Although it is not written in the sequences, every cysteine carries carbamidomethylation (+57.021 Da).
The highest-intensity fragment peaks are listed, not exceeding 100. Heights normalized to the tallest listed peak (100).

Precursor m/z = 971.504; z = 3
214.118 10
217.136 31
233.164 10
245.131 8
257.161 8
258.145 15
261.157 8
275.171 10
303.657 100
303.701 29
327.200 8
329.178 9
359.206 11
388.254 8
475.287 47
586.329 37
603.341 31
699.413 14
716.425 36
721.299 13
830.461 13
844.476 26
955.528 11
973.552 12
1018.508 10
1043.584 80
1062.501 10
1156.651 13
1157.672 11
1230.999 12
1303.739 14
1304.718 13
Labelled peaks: 275.171: y2+; 388.254: y3+; 475.287: y4+; 603.341: y5+; 716.425: y6+; 844.476: y7+; 1043.584: y9+; 1156.651: y10+; 1303.739: y11+; 359.206: b3+; 586.329: b5+; 699.413: b6+; 830.461: b7+; 257.161: y2-H2O+; 258.145: y2-NH3+; 955.528: y8-NH3+; 214.118: internal VN; 217.136: internal LM-CO; 233.164: internal FI-CO; 245.131: internal LM; 261.157: internal FI; 327.200: internal VNI; 329.178: internal IQS
Rank 1: MKVNILMSTYNGQEFIAQQIQSIQK
How sure: 0.99
PTMs: none | Matched intensity: 69% | Cleavages seen: 13 of 24 | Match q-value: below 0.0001 | Measured neutral mass: 2911.490 Da | Stretches of unproven order: M1-V3, N4-I5, S8-E14, A17-Q18, Q24-K25

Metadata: The sample is from Streptococcus mutans serotype C. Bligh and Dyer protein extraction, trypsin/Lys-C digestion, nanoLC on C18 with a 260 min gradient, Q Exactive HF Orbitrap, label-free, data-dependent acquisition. Sample details: material: cytoplasmic membrane; medium: Terleckyj defined medium; genotype: wild type. The digest was prepared with trypsin. Acquired on Q Exactive HF.